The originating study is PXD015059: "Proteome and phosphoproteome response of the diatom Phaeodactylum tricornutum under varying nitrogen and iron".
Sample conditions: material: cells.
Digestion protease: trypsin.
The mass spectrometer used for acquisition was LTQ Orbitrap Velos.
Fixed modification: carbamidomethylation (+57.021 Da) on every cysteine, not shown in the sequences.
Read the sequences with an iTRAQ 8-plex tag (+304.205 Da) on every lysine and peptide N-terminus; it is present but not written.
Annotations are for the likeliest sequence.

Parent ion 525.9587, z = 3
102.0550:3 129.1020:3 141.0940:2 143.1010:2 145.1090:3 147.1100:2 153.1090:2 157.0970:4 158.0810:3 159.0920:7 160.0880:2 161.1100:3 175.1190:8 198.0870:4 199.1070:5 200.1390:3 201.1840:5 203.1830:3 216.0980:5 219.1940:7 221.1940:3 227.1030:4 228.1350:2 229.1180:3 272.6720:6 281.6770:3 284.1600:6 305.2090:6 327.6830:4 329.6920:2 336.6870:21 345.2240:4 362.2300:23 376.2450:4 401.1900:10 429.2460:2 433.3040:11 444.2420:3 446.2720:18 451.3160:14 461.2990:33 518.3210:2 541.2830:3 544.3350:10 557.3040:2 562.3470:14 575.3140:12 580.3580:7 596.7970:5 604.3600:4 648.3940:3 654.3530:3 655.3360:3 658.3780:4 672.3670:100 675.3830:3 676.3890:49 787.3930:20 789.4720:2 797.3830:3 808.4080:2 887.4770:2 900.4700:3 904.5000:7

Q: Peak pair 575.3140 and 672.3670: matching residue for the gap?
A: Gap 97.0530: proline (P), residue mass 97.0528.

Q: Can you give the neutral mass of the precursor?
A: 1574.854 Da. Working: subtract the proton mass 1.00728 from the m/z, then multiply by 3.

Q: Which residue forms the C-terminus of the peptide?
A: Arginine [R].

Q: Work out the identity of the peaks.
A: y6 = 672.3670, b4 = 676.3890, b2 = 461.2990, b1 = 362.2300, y6++ = 336.6870, y7 = 787.3930, y4 = 446.2720, b3 = 562.3470, y5 = 575.3140, a2 = 433.3040, b3-H2O = 544.3350, y1 = 175.1190, b6 = 904.5000, intact tag = 305.2090, internal TN = 216.0980, internal PE-CO = 199.1070, internal PE = 227.1030, b4-H2O = 658.3780, y6-H2O++ = 327.6830, internal TN-H2O = 198.0870, y3 = 345.2240, internal NI-CO = 200.1390, y6-H2O = 654.3530, y8 = 900.4700, y6-NH3 = 655.3360, internal ID = 229.1180, immonium E = 102.0550, a4 = 648.3940, internal NI = 228.1350, b6-NH3 = 887.4770, b5 = 789.4720, y4-NH3 = 429.2460, y5-H2O = 557.3040

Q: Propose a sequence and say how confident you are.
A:
* GVTNIDPETGLR, probability 0.99